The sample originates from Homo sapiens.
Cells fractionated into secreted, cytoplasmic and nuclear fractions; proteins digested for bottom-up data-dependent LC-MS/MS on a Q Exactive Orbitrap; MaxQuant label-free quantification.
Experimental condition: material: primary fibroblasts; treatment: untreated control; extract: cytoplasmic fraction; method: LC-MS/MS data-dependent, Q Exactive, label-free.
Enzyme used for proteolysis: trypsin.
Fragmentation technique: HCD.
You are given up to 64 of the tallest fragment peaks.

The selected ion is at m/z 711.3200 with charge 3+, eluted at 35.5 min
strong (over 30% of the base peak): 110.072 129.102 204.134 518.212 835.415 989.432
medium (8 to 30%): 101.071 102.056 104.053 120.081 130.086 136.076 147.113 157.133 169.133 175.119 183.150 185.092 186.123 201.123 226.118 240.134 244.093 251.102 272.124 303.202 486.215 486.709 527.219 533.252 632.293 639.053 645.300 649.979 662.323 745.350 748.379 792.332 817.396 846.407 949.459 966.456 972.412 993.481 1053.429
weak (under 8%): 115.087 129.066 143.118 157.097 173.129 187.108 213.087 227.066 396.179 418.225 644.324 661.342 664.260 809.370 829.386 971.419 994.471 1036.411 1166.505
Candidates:
1. QFRTEM(ox)EDLMSSKDDVGK: probable, 90%
Modifications: oxidation on M6; Precursor mass error: -8.4 ppm; Intensity explained: 62%; From protein: Myosin-9 (MYH9, P35579); Residues: 1501-1518; Organism: Homo sapiens; Observed mass: 2130.938 Da; Order taken from the database: Q1-E5, E7-D8
Ions assigned: 147.113 = y1+; 204.134 = y2+; 303.202 = y3+; 418.225 = y4+; 533.252 = y5+; 661.342 = y6+; 748.379 = y7+; 835.415 = y8+; 966.456 = y9+; 662.323 = b5+; 809.370 = b6+; 1053.429 = b8+; 527.219 = b8++; 1166.505 = b9+; 129.102 = y1-H2O+; 130.086 = y1-NH3+; 186.123 = y2-H2O+; 187.108 = y2-NH3+; 817.396 = y8-H2O+; 645.300 = b5-NH3+; 792.332 = b6-NH3+; 396.179 = b6-H2O++; 989.432 = b8-CH4SO+; 1036.411 = b8-NH3+; 518.212 = b8-H2O++; 101.071 = a1+; 157.097 = VG internal; 272.124 = DVG internal; 102.056 = E immonium; 104.053 = M immonium; 120.081 = F immonium